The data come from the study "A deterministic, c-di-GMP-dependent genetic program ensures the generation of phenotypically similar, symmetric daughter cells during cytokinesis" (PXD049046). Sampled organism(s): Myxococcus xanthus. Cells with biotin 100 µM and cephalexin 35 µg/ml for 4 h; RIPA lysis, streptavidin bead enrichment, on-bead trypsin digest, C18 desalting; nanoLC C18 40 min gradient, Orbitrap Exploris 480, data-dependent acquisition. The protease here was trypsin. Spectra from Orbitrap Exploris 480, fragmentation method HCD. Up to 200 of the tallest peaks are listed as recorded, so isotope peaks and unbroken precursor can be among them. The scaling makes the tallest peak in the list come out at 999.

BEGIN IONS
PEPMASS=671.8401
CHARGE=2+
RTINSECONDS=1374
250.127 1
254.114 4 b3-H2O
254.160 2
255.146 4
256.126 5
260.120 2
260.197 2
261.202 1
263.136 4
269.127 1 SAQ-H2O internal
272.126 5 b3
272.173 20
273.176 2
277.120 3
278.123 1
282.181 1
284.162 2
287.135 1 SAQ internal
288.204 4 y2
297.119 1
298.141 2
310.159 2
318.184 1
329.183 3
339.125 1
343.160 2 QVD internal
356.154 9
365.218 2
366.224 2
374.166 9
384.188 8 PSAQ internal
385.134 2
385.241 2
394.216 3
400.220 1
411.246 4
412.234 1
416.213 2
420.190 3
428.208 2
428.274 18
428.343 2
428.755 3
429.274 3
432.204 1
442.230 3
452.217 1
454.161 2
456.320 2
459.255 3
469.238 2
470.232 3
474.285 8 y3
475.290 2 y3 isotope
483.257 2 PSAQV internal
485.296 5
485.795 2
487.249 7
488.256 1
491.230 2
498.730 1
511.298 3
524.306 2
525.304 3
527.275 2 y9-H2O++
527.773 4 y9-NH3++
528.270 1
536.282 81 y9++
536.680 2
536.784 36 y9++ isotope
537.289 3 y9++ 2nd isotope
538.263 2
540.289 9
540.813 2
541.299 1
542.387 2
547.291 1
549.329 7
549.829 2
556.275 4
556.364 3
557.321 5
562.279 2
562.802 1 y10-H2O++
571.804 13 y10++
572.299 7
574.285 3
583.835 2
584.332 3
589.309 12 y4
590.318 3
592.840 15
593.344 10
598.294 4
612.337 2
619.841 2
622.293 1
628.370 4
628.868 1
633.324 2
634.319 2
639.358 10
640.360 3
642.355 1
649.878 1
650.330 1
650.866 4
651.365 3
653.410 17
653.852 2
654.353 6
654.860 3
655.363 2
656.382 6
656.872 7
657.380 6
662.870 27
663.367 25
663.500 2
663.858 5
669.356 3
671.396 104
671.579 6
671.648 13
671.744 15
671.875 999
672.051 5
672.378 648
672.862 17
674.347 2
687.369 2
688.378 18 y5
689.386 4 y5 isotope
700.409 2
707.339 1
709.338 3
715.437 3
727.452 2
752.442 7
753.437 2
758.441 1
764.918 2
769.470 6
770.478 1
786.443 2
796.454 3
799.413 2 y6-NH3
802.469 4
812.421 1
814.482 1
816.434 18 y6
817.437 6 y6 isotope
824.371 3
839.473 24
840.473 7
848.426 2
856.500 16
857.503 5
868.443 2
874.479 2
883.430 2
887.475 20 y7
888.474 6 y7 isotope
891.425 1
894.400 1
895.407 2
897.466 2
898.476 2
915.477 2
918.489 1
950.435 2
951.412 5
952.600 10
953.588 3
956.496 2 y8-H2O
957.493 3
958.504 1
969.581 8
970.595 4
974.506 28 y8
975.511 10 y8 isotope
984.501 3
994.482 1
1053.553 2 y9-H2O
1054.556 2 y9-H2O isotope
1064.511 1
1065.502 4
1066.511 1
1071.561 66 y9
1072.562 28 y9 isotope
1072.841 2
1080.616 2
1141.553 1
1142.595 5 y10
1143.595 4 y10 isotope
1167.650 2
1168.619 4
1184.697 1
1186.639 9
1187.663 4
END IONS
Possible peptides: {"EAAPSAQVDWLR": "very strong, 99%"}
PTMs: none
Formula: C59H91N17O19
Theoretical neutral mass: 1341.6677 Da
Precursor error: -1.5 ppm
Bonds covered: 9 of 11
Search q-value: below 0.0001
Order taken from the database: E1-A2, L11-R12